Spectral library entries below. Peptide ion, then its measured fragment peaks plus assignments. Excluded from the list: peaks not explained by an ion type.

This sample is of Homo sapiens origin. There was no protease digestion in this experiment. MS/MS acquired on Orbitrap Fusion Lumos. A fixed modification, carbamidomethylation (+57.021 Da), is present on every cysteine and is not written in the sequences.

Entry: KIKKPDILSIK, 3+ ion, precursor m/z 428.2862
129.102	100	y1-H2O
130.086	27	y1-NH3
147.113	27	y1
260.196	6	y2
347.216	5	b6-NH3²⁺
370.279	6	b3
460.308	14	y4
503.818	5	b9-NH3²⁺
573.395	11	y5
577.879	12	y10²⁺
785.474	62	y7
823.535	7	b7
895.563	6	y8-H2O
913.571	11	y8
1023.653	19	b9
1041.665	24	y9
1282.833	63	precursor
Assignment confidence: 0.99

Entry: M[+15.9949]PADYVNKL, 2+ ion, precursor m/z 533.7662
136.076	52	imm(Y)
181.097	16	b2-CH4SO
245.094	19	b2
260.196	16	y2
374.240	15	y3
460.247	16	y8²⁺
473.308	19	y4
594.222	17	b5
629.294	14	b6-CH4SO
693.292	26	b6
743.333	11	b7-CH4SO
751.398	24	y6
807.331	13	b7
822.429	43	y7
919.487	47	y8
1066.522	100	precursor
Assignment confidence: 0.99